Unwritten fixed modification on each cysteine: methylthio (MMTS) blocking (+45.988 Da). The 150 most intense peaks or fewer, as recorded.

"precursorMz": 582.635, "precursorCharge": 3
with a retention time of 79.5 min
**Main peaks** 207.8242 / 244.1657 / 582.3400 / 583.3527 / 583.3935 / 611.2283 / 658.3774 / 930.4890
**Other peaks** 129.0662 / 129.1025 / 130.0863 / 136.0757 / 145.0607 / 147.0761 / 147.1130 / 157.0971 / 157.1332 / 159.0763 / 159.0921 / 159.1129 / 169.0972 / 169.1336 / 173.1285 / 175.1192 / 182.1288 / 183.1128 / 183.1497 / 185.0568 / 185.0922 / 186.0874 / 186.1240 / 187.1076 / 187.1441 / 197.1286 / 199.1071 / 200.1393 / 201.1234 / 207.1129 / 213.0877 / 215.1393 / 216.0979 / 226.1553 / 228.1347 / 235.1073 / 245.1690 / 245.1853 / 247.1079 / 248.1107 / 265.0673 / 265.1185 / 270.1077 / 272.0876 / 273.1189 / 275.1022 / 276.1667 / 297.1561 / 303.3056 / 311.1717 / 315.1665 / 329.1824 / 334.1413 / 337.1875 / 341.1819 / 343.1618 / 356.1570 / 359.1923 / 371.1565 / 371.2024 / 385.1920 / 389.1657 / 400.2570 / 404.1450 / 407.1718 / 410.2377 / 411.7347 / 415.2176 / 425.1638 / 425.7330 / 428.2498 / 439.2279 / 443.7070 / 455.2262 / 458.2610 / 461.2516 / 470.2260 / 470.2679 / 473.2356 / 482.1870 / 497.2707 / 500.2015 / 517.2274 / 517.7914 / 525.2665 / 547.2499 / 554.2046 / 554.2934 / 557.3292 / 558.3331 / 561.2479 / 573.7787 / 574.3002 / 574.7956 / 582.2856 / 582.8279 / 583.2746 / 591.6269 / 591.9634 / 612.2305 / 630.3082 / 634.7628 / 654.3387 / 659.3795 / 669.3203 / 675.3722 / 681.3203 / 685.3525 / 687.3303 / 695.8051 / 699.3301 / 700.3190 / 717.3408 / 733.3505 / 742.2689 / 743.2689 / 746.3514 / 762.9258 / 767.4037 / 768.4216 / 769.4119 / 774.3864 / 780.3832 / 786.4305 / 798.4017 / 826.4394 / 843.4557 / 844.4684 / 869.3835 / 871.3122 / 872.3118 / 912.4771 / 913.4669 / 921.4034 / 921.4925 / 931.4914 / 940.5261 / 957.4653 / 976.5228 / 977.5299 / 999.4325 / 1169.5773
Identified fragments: 147.1130 y1 +K; 244.1657 y2 +P; 359.1923 y3 +D; 458.2610 y4 +V; 557.3292 y5 +V; 658.3774 y6 +T; 786.4305 y7 +Q; 843.4557 y8 +G; 930.4890 y9 +S; 201.1234 b2 +LS; 329.1824 b3 +Q; 428.2498 b4 +V; 630.3082 b6 +SD; 717.3408 b7 +S; 129.1025 y1-H2O; 130.0863 y1-NH3; 226.1553 y2-H2O; 341.1819 y3-H2O; 768.4216 y7-H2O; 769.4119 y7-NH3; 912.4771 y9-H2O; 913.4669 y9-NH3; 183.1128 b2-H2O; 311.1717 b3-H2O; 410.2377 b4-H2O; 497.2707 b5-H2O; 699.3301 b7-H2O; 700.3190 b7-NH3; 798.4017 b8-H2O; 173.1285 a2; 400.2570 a4; 273.1189 internal-SGQ; 297.1561 internal-SQV-H2O; 315.1665 internal-SQV; 389.1657 internal-VSDS; 415.2176 internal-TVVD; 245.1690 y2 13C; 558.3331 y5 13C; 659.3795 y6 13C; 931.4914 y9 13C
Peptide: LSQVSDSVSGQTVVDPK 99%
Modified residues: none
Protein: Pre-mRNA-processing factor 6 (Prpf6, Q91YR7)
Observed mass: 1744.883 Da
Stretches of unproven order: L1-S2, S5-D6

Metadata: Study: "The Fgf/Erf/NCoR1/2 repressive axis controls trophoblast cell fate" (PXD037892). The sample was prepared from Mus musculus. Experimental condition: strain: TSGFP trophoblast stem cell line; material: trophoblast stem cells; genotype: Tbl1x-3xFlag overexpression; treatment: PD0325901; dose: 3 µM; extract: anti-FLAG co-immunoprecipitation of nuclear extract, on-bead digest; method: Q Exactive HF. Enzyme: trypsin. The method of fragmentation was HCD.